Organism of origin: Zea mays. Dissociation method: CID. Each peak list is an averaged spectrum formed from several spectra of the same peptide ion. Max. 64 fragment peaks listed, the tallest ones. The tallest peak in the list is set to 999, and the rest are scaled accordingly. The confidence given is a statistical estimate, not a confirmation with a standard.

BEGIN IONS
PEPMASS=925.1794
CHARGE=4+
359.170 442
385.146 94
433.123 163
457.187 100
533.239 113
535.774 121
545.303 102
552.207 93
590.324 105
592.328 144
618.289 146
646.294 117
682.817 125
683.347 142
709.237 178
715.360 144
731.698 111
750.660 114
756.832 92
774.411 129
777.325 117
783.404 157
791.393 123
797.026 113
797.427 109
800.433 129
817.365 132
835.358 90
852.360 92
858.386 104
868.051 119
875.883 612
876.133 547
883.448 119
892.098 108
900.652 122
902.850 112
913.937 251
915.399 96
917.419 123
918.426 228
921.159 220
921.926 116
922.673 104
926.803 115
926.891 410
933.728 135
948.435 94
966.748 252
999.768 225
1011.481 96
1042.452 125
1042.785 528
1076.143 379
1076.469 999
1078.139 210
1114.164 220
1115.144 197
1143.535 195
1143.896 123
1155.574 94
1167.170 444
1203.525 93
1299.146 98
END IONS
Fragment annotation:
y23+++	933.728
y24+++	966.748
y25+++	999.768
y26+++	1042.452
y27+++	1076.143
y29+++	1167.170
b3	359.170
b7	800.433
b6-H2O	683.347
b7-NH3	783.404
y27+++ iso1	1076.469
Interpretation: VVC(+57.02)LTQVVTADELRDDEEYNDIVEDMREEGR (0.60) / anything else (0.40)